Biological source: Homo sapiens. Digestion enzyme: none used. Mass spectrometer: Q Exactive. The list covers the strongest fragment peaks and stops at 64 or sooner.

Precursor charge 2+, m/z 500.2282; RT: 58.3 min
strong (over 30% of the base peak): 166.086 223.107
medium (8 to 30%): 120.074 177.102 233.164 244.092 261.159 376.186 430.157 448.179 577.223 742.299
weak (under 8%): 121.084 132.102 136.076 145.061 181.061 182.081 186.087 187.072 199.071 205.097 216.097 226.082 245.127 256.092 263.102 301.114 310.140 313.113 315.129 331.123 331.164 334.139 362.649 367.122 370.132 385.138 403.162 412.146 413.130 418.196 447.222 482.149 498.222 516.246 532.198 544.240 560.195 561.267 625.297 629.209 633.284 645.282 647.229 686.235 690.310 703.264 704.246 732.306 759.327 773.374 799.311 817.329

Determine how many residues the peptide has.
It has 9 residues.

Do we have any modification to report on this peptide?
None to report.

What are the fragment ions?
166.086: y(1) +F | 223.107: y(2) +G | 310.140: y(3) +S | 261.159: b(2) +IF | 376.186: b(3) +D | 447.222: b(4) +A | 561.267: b(5) +N | 690.310: b(6) +E | 205.097: y(2)-H2O | 544.240: b(5)-NH3 | 759.327: b(7)-H2O | 817.329: b(8)-NH3 | 233.164: a(2) | 145.061: internal-SG | 186.087: internal-AN | 187.072: internal-DA | 216.097: internal-NE-CO | 226.082: internal-NE-H2O | 244.092: internal-NE | 263.102: internal-FD | 301.114: internal-DAN | 313.113: internal-NES-H2O | 315.129: internal-ANE | 331.123: internal-NES | 334.139: internal-FDA | 430.157: internal-DANE | 448.179: internal-FDAN

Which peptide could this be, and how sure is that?
IFDANESGF (99%)

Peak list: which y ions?
y1, y2 and y3.